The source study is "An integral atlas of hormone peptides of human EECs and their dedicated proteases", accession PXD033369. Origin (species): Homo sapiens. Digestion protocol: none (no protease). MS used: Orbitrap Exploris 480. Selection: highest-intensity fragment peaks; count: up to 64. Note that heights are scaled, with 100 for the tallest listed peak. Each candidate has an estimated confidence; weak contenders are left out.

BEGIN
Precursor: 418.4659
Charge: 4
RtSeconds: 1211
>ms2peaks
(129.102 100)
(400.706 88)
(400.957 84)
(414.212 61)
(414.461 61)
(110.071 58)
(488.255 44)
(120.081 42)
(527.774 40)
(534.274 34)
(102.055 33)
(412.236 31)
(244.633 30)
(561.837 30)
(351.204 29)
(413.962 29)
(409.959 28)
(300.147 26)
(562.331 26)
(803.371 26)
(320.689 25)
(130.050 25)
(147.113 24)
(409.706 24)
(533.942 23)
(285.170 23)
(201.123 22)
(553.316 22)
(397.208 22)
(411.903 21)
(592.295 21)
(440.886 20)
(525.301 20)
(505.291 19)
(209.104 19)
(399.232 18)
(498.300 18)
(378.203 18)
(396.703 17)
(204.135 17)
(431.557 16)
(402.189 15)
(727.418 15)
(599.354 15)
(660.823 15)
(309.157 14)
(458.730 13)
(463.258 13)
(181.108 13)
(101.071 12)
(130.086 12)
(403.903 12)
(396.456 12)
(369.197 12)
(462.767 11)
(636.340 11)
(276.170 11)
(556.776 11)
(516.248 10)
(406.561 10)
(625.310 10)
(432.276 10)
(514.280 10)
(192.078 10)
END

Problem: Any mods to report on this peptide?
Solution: No.

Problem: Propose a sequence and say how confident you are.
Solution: {"AHRFKDLGEEHFKG": "99%"}

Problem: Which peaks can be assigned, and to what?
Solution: {"y13++++": 400.71, "y13++++ isotope": 400.96, "p-NH3++++": 414.21, "p-NH3++++ isotope": 414.46, "imm H": 110.07, "y4+": 488.26, "imm F": 120.08, "b9++": 527.77, "y13+++ isotope": 534.27, "imm E": 102.06, "y4++": 244.63, "y3+": 351.20, "p-H2O++++": 413.96, "y5-H2O++": 300.15, "y7+": 803.37, "b5++": 320.69, "y13+++": 533.94, "b10++": 592.30, "b11+++": 440.89, "b2+": 209.10, "b6++": 378.20, "y2+": 204.14, "y7++": 402.19, "b11++": 660.82, "y5++": 309.16, "y8++": 458.73, "b8++": 463.26, "a2+": 181.11, "b6-H2O++": 369.20, "y9++": 516.25, "int RFK": 432.28}